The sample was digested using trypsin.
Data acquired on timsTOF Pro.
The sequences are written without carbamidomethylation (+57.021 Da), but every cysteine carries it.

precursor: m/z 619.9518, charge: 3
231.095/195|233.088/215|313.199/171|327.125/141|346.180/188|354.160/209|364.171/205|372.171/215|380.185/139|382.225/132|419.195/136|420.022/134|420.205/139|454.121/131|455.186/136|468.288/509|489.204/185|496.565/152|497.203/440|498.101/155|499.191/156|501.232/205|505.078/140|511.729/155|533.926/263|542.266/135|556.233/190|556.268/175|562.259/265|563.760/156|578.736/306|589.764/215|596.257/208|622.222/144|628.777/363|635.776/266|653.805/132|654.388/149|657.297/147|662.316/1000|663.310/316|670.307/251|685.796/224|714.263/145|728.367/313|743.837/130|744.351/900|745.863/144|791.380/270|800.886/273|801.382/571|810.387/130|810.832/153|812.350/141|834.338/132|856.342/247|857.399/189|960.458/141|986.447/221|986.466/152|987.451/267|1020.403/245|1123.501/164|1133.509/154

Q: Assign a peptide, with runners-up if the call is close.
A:
1) EELYSLHEEMEHLAK [99%]

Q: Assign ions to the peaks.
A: 231.095 a2 | 354.160 b3-H2O | 372.171 b3 | 420.205 y7-H2O^2 | 468.288 y4 | 501.232 b8^2 | 533.926 y13^3 | 562.259 y9^2 | 653.805 y11-NH3^2 | 662.316 y11^2 | 728.367 y6 | 743.837 y12^2 | 791.380 y13-H2O^2 | 857.399 y7 | 986.466 y8 | 1123.501 y9